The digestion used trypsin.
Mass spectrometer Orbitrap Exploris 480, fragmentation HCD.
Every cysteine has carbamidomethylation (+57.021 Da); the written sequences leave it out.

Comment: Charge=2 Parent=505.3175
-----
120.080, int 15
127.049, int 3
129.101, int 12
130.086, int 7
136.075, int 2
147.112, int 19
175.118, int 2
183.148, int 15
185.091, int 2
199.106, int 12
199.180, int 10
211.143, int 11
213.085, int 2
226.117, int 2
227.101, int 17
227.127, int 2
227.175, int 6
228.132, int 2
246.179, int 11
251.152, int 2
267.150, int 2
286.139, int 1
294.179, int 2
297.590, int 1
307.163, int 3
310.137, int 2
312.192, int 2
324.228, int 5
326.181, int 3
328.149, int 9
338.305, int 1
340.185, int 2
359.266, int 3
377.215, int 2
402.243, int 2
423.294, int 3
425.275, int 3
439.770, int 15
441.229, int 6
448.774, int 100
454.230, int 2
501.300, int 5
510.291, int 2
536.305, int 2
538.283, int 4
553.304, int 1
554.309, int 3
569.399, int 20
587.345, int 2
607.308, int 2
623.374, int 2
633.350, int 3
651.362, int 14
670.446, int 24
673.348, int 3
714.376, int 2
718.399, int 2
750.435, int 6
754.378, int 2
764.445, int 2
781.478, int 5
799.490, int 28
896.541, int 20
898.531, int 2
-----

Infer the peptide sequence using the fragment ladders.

The precursor at m/z 505.3175 with charge 2+ has a neutral mass of 1008.620 Da.

y series | from C-terminus | start H2O + H+ (19.018):
y1 147.112: +128.094 = K
y2 246.179: +99.067 = V
y3 359.266: +113.087 = L/I
y5 569.399: +210.133 = tentatively L/I + P, order unknown
y6 670.446: +101.047 = T
y7 799.490: +129.044 = E
y8 896.541: +97.051 = P
MH+ minus the last y ion: 113.09 = L/I

b series | from N-terminus | start H+ (1.007):
b2 211.143: +210.136 = tentatively L/I + P, order unknown
b3 340.185: +129.042 = E
b4 441.229: +101.044 = T
b5 538.283: +97.054 = P
b6 651.362: +113.079 = L/I
b7 764.445: +113.083 = L/I
How far from the last b ion to MH+ minus water? 227.17 = tentatively K + V, order unknown

The peptide comes out as LPETPLIVK, calculated mass 1008.622 Da. Caveat: nothing in these steps tells L from I.

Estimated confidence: 0.99
Annotated peaks:
147.112 y_1
246.179 y_2
359.266 y_3
569.399 y_5
670.446 y_6
799.490 y_7
896.541 y_8
448.774 y_8++
211.143 b_2
340.185 b_3
441.229 b_4
538.283 b_5
651.362 b_6
764.445 b_7
129.101 y_1-H2O
130.086 y_1-NH3
781.478 y_7-H2O
439.770 y_8-H2O++
183.148 a_2
312.192 a_3
510.291 a_5
623.374 a_6
199.106 int(TP)
199.180 int(LI-CO)
227.101 int(PE)
227.175 int(LI)
310.137 int(PET-H2O)
324.228 int(PLI)
328.149 int(PET)
423.294 int(PLIV)
425.275 int(TPLI)